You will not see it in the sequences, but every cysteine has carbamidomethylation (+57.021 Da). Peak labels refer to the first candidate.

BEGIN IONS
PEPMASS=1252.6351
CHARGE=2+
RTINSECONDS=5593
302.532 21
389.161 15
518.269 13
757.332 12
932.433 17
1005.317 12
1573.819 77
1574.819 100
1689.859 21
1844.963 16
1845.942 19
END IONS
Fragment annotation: 518.269 [y5+] | 1573.819 [y14+] | 1844.963 [y17+] | 389.161 [b3+] | 1574.819 [y14+ M+1]
Possible peptides:
1. WMAASLGVDPEKIEFQAIASANR | toss-up, 60%
2. other | toss-up, 40%
Neutral mass: 2503.256 Da

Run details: Source organism: Microbacterium sp. Recorded for this sample: strain: HG3. The protease here was trypsin. Instrument: Q Exactive HF.